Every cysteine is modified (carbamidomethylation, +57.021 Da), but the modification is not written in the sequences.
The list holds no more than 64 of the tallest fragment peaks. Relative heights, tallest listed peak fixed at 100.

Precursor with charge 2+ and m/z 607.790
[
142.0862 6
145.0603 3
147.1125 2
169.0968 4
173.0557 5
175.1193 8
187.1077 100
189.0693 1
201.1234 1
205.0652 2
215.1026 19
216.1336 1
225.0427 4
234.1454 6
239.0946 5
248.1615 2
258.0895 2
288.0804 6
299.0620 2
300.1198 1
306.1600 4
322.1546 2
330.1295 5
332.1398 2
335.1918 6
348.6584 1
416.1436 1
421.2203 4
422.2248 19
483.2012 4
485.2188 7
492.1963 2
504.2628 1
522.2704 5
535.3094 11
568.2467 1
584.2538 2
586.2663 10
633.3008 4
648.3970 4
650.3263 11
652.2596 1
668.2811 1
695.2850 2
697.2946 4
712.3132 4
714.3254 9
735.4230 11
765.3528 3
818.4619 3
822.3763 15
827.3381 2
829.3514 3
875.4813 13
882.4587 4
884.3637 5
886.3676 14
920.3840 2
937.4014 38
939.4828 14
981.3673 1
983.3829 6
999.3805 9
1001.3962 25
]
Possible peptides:
#1 SGMGM(+15.99)SIISTSK	99%
Elemental formula: C48H87N13O19S2
Theoretical neutral mass: 1213.5683 Da
Matched intensity: 21%
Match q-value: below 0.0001
Protein: Small ribosomal subunit protein uS8 (rpsH, Q6MJ26)
Precursor neutral mass: 1213.565 Da
Peak assignments: y_1 147.11 | y_2 234.15 | y_3 335.19 | y_4 422.22 | y_5 535.31 | y_6 648.40 | y_7 735.42 | y_8 882.46 | y_9 939.48 | b_2 145.06 | y_2-H2O 216.13 | y_8-CH4SO 818.46 | y_9-CH4SO 875.48 | b_3-H2O 258.09
Another precursor seems to contribute: DVDGDQTYM(+15.99)R (2+), giving y_1 175.12 | b_2 215.10 | y_2 322.15 | b_3 330.13 | y_3 485.22 | y_4 586.27 | y_5 714.33 | y_6 829.35 | y_7 886.37 | y_8 1001.40

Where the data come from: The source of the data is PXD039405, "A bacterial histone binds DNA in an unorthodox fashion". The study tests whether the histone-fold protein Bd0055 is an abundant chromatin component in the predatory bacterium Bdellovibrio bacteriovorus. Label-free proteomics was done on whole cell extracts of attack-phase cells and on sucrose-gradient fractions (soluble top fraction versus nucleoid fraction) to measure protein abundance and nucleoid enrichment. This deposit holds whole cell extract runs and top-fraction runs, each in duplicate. Sample details: organism: Bdellovibrio bacteriovorus; material: cells; extract: whole cell extract; method: Q Exactive, HCD, 120 min gradient. Proteolysis was carried out with trypsin. Frag. method: HCD.